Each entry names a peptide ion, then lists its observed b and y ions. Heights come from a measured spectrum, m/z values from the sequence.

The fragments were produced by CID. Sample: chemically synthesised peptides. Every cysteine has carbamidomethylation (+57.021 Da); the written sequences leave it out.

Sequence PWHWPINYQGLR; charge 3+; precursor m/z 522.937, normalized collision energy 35
    173.116, 3 "y3^2"
    175.119, 9 "y1"
    211.103, 9 "b3^2"
    237.145, 3 "y4^2"
    284.139, 5 "b2"
    288.203, 5 "y2"
    304.142, 11 "b4^2"
    318.677, 11 "y5^2"
    345.224, 52 "y3"
    352.669, 49 "b5^2"
    375.698, 13 "y6^2"
    409.211, 77 "b6^2"
    421.198, 34 "b3"
    432.240, 6 "y7^2"
    466.232, 72 "b7^2"
    473.283, 65 "y4"
    480.767, 56 "y8^2"
    547.764, 18 "b8^2"
    573.806, 24 "y9^2"
    607.278, 48 "b4"
    611.793, 24 "b9^2"
    636.346, 61 "y5"
    640.304, 10 "b10^2"
    642.336, 14 "y10^2"
    696.846, 5 "b11^2"
    704.330, 10 "b5"
    735.375, 13 "y11^2"
    750.389, 100 "y6"
    817.414, 33 "b6"
    863.473, 6 "y7"
    931.457, 11 "b7"
    960.526, 5 "y8"
    1094.521, 3 "b8"

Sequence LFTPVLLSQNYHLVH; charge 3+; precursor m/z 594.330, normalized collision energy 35
    261.160, 7 "b2"
    362.207, 7 "b3"
    499.246, 4 "y8^2"
    612.330, 7 "y10^2"
    661.864, 7 "y11^2"
    710.391, 60 "y12^2"
    760.915, 100 "y13^2"
    813.456, 2 "b14^2"
    834.449, 5 "y14^2"

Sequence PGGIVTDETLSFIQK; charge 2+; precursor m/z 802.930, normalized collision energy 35
    275.171, 6 "y2"
    325.187, 4 "b4"
    388.255, 10 "y3"
    424.255, 14 "b5"
    525.303, 4 "b6"
    535.324, 20 "y4"
    622.356, 37 "y5"
    640.330, 16 "b7"
    697.382, 8 "y12^2"
    735.440, 20 "y6"
    754.404, 4 "y14^2"
    769.373, 8 "b8"
    836.488, 27 "y7"
    870.420, 12 "b9"
    965.530, 43 "y8"
    983.504, 12 "b10"
    1070.536, 6 "b11"
    1080.557, 37 "y9"
    1181.605, 100 "y10"
    1217.605, 18 "b12"
    1280.673, 10 "y11"
    1330.689, 12 "b13"
    1458.747, 8 "b14"

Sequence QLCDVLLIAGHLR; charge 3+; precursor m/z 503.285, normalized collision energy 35
    242.150, 6 "b2"
    277.164, 12 "y5^2"
    333.706, 16 "y6^2"
    390.248, 16 "y7^2"
    425.262, 6 "y3"
    446.790, 59 "y8^2"
    482.283, 31 "y4"
    496.324, 19 "y9^2"
    553.320, 100 "y5"
    616.276, 9 "b5"
    633.853, 78 "y11^2"
    666.405, 12 "y6"
    667.368, 6 "b12^2"
    729.360, 6 "b6"
    842.444, 9 "b7"

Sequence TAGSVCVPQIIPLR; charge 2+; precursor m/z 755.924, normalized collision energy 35
    385.256, 54 "y3"
    416.214, 4 "b5"
    498.340, 22 "y4"
    548.321, 2 "y9^2"
    576.245, 2 "b6"
    611.424, 2 "y5"
    669.882, 5 "y12^2"
    675.313, 20 "b7"
    739.482, 2 "y6"
    836.535, 100 "y7"
    900.424, 1 "b9"
    935.604, 13 "y8"
    1013.508, 12 "b10"
    1095.634, 43 "y9"
    1126.593, 41 "b11"
    1194.703, 6 "y10"
    1336.729, 3 "b13"
    1338.756, 1 "y12"

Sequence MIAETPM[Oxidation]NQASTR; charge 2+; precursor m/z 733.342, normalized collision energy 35
    245.132, 4 "b2"
    276.167, 2 "y2"
    316.169, 6 "b3"
    363.199, 7 "y3"
    434.236, 8 "y4"
    445.212, 10 "b4"
    460.716, 12 "y8^2"
    511.240, 9 "y9^2"
    546.259, 20 "b5"
    562.294, 4 "y5"
    575.761, 3 "y10^2"
    611.280, 29 "y11^2"
    667.822, 3 "y12^2"
    676.337, 4 "y6"
    790.347, 2 "b7"
    823.373, 2 "y7"
    904.390, 2 "b8"
    920.425, 100 "y8"
    1021.473, 42 "y9"
    1032.449, 4 "b9"
    1103.486, 6 "b10"
    1150.516, 13 "y10"
    1190.518, 3 "b11"
    1221.553, 14 "y11"
    1291.566, 2 "b12"

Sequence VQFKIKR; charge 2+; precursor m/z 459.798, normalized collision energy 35
    175.119, 19 "y1"
    228.134, 30 "b2"
    303.214, 10 "y2"
    346.234, 21 "y5^2"
    372.742, 1 "b6^2"
    375.203, 8 "b3"
    410.264, 16 "y6^2"
    416.298, 28 "y3"
    503.298, 5 "b4"
    544.393, 25 "y4"
    616.382, 12 "b5"
    691.461, 100 "y5"
    744.477, 7 "b6"
    819.520, 2 "y6"

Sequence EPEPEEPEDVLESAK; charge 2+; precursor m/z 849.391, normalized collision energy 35
    305.182, 3 "y3"
    356.145, 19 "b3"
    434.225, 4 "y4"
    547.309, 7 "y5"
    582.241, 1 "b5"
    646.377, 3 "y6"
    671.822, 53 "y12^2"
    711.283, 2 "b6"
    736.344, 4 "y13^2"
    761.404, 4 "y7"
    784.870, 2 "y14^2"
    890.447, 1 "y8"
    987.499, 100 "y9"
    1116.542, 22 "y10"
    1245.584, 1 "y11"
    1342.637, 9 "y12"

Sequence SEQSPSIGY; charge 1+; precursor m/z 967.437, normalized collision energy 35
    345.140, 2 "b3"
    352.187, 3 "y3"
    432.173, 4 "b4"
    529.225, 2 "b5"
    536.271, 82 "y5"
    616.257, 7 "b6"
    623.304, 31 "y6"
    729.341, 100 "b7"
    751.362, 24 "y7"
    786.363, 78 "b8"

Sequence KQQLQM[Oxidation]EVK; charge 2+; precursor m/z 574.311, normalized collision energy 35
    246.181, 40 "y2"
    257.161, 13 "b2"
    313.685, 13 "b5^2"
    325.663, 13 "y5^2"
    385.219, 13 "b3"
    446.234, 13 "y7^2"
    498.303, 20 "b4"
    501.258, 80 "b8^2"
    510.263, 100 "y8^2"
    522.259, 20 "y4"
    626.362, 20 "b5"
    650.318, 27 "y5"
    763.402, 27 "y6"
    773.397, 7 "b6"
    891.460, 47 "y7"
    902.440, 67 "b7"
    1001.508, 40 "b8"
    1019.519, 80 "y8"

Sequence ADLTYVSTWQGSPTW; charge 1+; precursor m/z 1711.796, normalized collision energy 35
    564.266, 1 "b5"
    663.335, 7 "b6"
    675.310, 14 "y6"
    750.367, 5 "b7"
    851.415, 7 "b8"
    861.389, 41 "y7"
    962.437, 15 "y8"
    1037.494, 27 "b9"
    1049.469, 35 "y9"
    1148.537, 19 "y10"
    1165.552, 28 "b10"
    1222.574, 20 "b11"
    1309.606, 100 "b12"
    1311.600, 14 "y11"
    1406.659, 2 "b13"
    1412.648, 4 "y12"
    1507.706, 30 "b14"
    1525.732, 2 "y13"

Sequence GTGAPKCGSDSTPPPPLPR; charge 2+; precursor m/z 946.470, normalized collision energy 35
    384.188, 1 "b5"
    385.256, 2 "y3"
    482.309, 7 "y4"
    509.717, 1 "b11^2"
    512.283, 3 "b6"
    579.361, 6 "y5"
    672.313, 6 "b7"
    676.414, 18 "y6"
    690.832, 4 "y13^2"
    705.820, 1 "b15^2"
    729.335, 2 "b8"
    754.880, 2 "y14^2"
    773.467, 100 "y7"
    803.406, 74 "y15^2"
    810.888, 3 "b17^2"
    816.367, 5 "b9"
    838.925, 14 "y16^2"
    859.414, 3 "b18^2"
    867.436, 16 "y17^2"
    874.515, 16 "y8"
    917.959, 8 "y18^2"
    931.394, 22 "b10"
    961.547, 40 "y9"
    1018.426, 4 "b11"
    1076.573, 10 "y10"
    1119.474, 29 "b12"
    1163.605, 7 "y11"
    1216.526, 6 "b13"
    1220.627, 32 "y12"
    1313.579, 2 "b14"
    1380.658, 24 "y13"
    1410.632, 3 "b15"
    1508.753, 3 "y14"
    1605.805, 17 "y15"
    1620.769, 7 "b17"
    1717.821, 1 "b18"